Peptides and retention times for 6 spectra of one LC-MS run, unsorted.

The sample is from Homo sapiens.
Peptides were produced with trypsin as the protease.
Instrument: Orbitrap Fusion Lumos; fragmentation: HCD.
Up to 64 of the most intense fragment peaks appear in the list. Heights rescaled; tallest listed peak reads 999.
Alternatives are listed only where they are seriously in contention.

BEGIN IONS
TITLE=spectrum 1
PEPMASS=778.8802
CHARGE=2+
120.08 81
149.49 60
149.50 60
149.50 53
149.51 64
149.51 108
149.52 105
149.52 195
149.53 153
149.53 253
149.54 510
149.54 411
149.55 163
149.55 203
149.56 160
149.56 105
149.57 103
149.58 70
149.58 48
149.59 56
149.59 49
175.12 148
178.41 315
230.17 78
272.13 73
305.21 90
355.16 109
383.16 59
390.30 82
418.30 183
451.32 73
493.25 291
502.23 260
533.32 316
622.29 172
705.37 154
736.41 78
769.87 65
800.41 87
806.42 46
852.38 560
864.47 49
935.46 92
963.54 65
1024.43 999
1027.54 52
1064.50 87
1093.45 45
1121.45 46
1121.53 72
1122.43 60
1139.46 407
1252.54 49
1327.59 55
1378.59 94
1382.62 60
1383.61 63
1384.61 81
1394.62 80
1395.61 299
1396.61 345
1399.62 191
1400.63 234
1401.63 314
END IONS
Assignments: {"175.12": "y1 +R", "493.25": "y4 +GFN", "622.29": "y5 +E", "852.38": "y7 +TE", "1024.43": "y9 +GD", "1139.46": "y10 +N(deam)", "418.30": "b1 +(tmtpro)-L", "533.32": "b2 +N(deam)", "705.37": "b4 +GD", "806.42": "b5 +T", "935.46": "b6 +E", "1064.50": "b7 +E", "1121.53": "b8 +G", "272.13": "y2-NH3", "1121.45": "y10-H2O", "1122.43": "y10-NH3", "390.30": "a1", "769.87": "precursor-H2O 2+", "120.08": "Imm-F", "305.21": "whole tag"}
Assignment: (tmtpro)-LN(deam)GDTEEGFNR [99%]
Eluted at 13.2 min

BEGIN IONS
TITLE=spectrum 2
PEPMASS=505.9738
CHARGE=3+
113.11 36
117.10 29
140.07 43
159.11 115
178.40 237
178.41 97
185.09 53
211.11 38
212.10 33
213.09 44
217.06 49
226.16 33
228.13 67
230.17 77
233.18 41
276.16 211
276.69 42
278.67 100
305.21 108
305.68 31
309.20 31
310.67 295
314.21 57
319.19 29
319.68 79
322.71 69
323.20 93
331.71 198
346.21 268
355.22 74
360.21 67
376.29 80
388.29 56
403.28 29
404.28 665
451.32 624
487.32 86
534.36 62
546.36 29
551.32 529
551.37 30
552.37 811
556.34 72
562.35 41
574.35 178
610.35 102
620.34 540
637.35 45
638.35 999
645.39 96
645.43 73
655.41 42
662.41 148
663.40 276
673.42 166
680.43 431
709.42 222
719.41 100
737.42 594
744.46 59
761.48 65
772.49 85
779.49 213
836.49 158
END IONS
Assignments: {"451.32": "y1 +K(tmtpro)", "226.16": "y1 2+", "552.37": "y2 +T", "276.69": "y2 2+", "680.43": "y3 +Q", "779.49": "y4 +V", "404.28": "b1 +(tmtpro)-V", "551.32": "b2 +M(ox)", "638.35": "b3 +S", "737.42": "b4 +V", "836.49": "b5 +V", "534.36": "y2-H2O", "662.41": "y3-H2O", "663.40": "y3-NH3", "331.71": "y3-H2O 2+", "761.48": "y4-H2O", "487.32": "b2-CH4SO", "574.35": "b3-CH4SO", "620.34": "b3-H2O", "673.42": "b4-CH4SO", "719.41": "b4-H2O", "772.49": "b5-CH4SO", "376.29": "a1", "610.35": "a3", "709.42": "a4", "228.13": "int(VQ)", "305.21": "whole tag"}
Assignment: (tmtpro)-VM(ox)SVVQTK(tmtpro) [99%]
Eluted at 17.5 min

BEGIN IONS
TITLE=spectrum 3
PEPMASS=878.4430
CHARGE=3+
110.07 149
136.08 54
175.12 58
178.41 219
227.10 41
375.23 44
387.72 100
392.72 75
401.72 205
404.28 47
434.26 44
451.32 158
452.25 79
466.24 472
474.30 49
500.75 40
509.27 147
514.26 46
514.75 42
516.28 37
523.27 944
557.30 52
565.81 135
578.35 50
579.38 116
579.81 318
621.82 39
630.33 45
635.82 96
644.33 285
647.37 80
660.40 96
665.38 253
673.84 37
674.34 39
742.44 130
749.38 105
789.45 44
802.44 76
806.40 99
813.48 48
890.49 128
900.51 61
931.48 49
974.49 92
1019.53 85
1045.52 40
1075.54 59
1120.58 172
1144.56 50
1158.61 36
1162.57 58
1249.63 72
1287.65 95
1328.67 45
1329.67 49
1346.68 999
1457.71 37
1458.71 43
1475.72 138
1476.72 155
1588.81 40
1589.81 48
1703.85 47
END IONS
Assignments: {"175.12": "y1 +R", "375.23": "y3 +SL", "474.30": "y4 +V", "660.40": "y6 +SV", "789.45": "y7 +E", "890.49": "y8 +T", "1019.53": "y9 +E", "1120.58": "y10 +T", "1249.63": "y11 +E", "1346.68": "y12 +P", "673.84": "y12 2+", "1475.72": "y13 +E", "1588.81": "y14 +L", "404.28": "b1 +(tmtpro)-V", "578.35": "b3 +SS", "665.38": "b4 +S", "802.44": "b5 +H", "401.72": "b5 2+", "931.48": "b6 +E", "466.24": "b6 2+", "1045.52": "b7 +N", "523.27": "b7 2+", "1158.61": "b8 +L", "579.81": "b8 2+", "1287.65": "b9 +E", "644.33": "b9 2+", "1328.67": "y12-H2O", "1457.71": "y13-H2O", "647.37": "b4-H2O", "392.72": "b5-H2O 2+", "514.26": "b7-H2O 2+", "514.75": "b7-NH3 2+", "635.82": "b9-NH3 2+", "227.10": "int(EP)", "110.07": "Imm-H", "674.34": "y12 2+ isotope", "1329.67": "y12-H2O isotope", "1458.71": "y13-H2O isotope", "1476.72": "y13 isotope", "1589.81": "y14 isotope"}
Assignment: (tmtpro)-VSSSHENLEPETETESVVSLR [99%]
Eluted at 27.7 min

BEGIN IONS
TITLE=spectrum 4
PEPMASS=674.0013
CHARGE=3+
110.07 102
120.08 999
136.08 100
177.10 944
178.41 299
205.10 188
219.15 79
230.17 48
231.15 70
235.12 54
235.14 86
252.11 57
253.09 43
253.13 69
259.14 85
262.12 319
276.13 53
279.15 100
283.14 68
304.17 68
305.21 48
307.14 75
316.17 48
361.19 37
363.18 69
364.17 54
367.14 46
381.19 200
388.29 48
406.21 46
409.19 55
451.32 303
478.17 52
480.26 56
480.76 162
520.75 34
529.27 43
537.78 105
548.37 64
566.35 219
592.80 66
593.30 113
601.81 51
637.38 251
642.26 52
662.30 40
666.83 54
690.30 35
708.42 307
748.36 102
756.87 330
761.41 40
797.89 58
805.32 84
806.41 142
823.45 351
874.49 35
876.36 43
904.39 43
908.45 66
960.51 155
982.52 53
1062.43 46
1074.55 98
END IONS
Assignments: {"451.32": "y1 +K(tmtpro)", "566.35": "y2 +D", "637.38": "y3 +A", "708.42": "y4 +A", "823.45": "y5 +D", "960.51": "y6 +H", "480.76": "y6 2+", "1074.55": "y7 +N", "537.78": "y7 2+", "601.81": "y8 2+ +Q", "756.87": "y10 2+ +YF", "806.41": "y11 2+ +V", "908.45": "y13 2+ +GF", "205.10": "b2 +GF", "262.12": "b3 +G", "409.19": "b4 +F", "529.27": "y7-NH3 2+", "592.80": "y8-H2O 2+", "593.30": "y8-NH3 2+", "666.83": "y9-NH3 2+", "748.36": "y10-NH3 2+", "797.89": "y11-NH3 2+", "177.10": "a2", "381.19": "a4", "252.11": "int(NH)", "253.09": "int(HD)", "276.13": "int(FQ)", "304.17": "int(GFV)", "367.14": "int(NHD)", "110.07": "Imm-H", "120.08": "Imm-F", "136.08": "Imm-Y", "305.21": "whole tag"}
Assignment: GFGFVYFQNHDAADK(tmtpro) [99%]
Eluted at 38.1 min

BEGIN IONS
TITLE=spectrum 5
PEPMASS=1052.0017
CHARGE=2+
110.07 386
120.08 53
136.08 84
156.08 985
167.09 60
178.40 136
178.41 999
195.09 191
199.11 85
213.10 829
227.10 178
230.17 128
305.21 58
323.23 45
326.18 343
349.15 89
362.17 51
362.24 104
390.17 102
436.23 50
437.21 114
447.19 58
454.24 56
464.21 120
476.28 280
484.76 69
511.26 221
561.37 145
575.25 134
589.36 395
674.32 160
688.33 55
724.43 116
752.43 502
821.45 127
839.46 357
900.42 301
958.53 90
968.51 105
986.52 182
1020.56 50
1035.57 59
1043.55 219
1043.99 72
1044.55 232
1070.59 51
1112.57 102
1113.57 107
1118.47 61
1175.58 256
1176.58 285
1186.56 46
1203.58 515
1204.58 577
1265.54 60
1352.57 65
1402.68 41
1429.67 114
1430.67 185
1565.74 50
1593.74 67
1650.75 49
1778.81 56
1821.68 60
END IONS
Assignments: {"156.08": "y1 +H", "213.10": "y2 +G", "326.18": "y3 +L", "454.24": "y4 +Q", "511.26": "y5 +G", "674.32": "y6 +Y", "900.42": "y8 +PE", "362.24": "b1 +(tmtpro)-G", "476.28": "b2 +N", "589.36": "b3 +L", "752.43": "b4 +Y", "839.46": "b5 +S", "986.52": "b6 +F", "1043.55": "b7 +G", "1203.58": "b8 +C(cam)", "1429.67": "b10 +PE", "195.09": "y2-H2O", "436.23": "y4-H2O", "437.21": "y4-NH3", "821.45": "b5-H2O", "968.51": "b6-H2O", "561.37": "a3", "724.43": "a4", "958.53": "a6", "1175.58": "a8", "199.11": "int(PE-CO)", "227.10": "int(PE)", "349.15": "int(YGQ)", "390.17": "int(PEY)", "447.19": "int(PEYG)", "575.25": "int(PEYGQ)", "688.33": "int(PEYGQL)", "110.07": "Imm-H", "120.08": "Imm-F", "136.08": "Imm-Y", "305.21": "whole tag", "1044.55": "b7 isotope", "1176.58": "a8 isotope", "1204.58": "b8 isotope", "1430.67": "b10 isotope"}
Assignment: (tmtpro)-GNLYSFGC(cam)PEYGQLGH [99%]
Eluted at 41.2 min

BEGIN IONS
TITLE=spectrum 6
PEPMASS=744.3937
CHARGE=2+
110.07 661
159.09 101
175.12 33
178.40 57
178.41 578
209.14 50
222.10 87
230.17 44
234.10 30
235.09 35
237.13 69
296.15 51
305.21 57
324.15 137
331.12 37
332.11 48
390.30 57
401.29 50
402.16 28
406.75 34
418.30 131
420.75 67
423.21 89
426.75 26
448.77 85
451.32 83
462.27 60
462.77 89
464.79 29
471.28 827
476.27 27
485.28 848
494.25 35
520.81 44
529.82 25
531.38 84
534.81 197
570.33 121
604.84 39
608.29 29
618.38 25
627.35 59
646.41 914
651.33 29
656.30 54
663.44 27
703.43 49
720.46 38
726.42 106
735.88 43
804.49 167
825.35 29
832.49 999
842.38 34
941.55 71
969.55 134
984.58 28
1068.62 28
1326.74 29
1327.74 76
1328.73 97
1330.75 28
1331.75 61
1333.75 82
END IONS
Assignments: {"235.09": "y2 +TD", "656.30": "y6", "842.38": "y7 +W", "418.30": "b1 +(tmtpro)-I", "531.38": "b2 +L", "646.41": "b3 +D", "832.49": "b4 +W", "969.55": "b5 +H", "485.28": "b5 2+", "1068.62": "b6 +V", "534.81": "b6 2+", "570.33": "b7 2+ +A", "627.35": "b8 2+ +N", "331.12": "y3-H2O", "332.11": "y3-NH3", "402.16": "y4-H2O", "825.35": "y7-NH3", "476.27": "b5-H2O 2+", "390.30": "a1", "804.49": "a4", "941.55": "a5", "735.88": "precursor-NH3 2+", "209.14": "int(HV-CO)", "237.13": "int(HV)", "296.15": "int(WH-CO)", "324.15": "int(WH)", "423.21": "int(WHV)", "494.25": "int(WHVA)", "110.07": "Imm-H", "159.09": "Imm-W", "305.21": "whole tag"}
Assignment: (tmtpro)-ILDWHVANTD [99%]
Eluted at 50.2 min